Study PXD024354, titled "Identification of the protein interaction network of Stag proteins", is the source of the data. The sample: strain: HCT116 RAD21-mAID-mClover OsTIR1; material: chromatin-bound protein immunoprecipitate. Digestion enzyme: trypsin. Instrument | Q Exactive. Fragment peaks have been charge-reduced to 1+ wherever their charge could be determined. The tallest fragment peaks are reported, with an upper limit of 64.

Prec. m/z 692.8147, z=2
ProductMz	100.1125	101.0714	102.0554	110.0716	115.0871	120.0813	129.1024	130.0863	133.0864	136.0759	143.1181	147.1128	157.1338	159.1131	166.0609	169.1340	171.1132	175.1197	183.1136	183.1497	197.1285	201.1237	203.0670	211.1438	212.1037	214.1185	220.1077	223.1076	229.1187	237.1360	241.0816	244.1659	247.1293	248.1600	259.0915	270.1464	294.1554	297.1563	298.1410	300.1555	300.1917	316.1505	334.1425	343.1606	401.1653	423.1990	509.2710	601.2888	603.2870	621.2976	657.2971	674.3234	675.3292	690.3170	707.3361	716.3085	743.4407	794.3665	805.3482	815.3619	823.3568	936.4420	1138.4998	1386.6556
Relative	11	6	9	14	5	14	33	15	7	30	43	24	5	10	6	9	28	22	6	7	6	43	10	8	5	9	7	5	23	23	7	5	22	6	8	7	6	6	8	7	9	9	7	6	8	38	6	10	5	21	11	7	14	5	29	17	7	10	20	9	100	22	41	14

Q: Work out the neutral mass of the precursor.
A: Multiplying (m/z − 1.00728) by 2 gives a neutral mass of 1383.615 Da.

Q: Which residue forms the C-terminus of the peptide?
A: That is aspartate (D).

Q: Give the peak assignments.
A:
- y_2, 247.1293
- b_2, 237.1360
- b_3, 294.1554
- b_4, 423.1990
- b_6, 621.2976
- b_8, 823.3568
- b_9, 936.4420
- b_11, 1138.4998
- y_2-18, 229.1187
- b_6-18, 603.2870
- b_7-18, 690.3170
- b_8-18, 805.3482
- int SDL-18, 298.1410
- int SDL, 316.1505
- int PTSD, 401.1653
- imm. E, 102.0554
- imm. H, 110.0716

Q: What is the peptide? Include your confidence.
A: VHGEPTSDLSDID
Estimated confidence: secure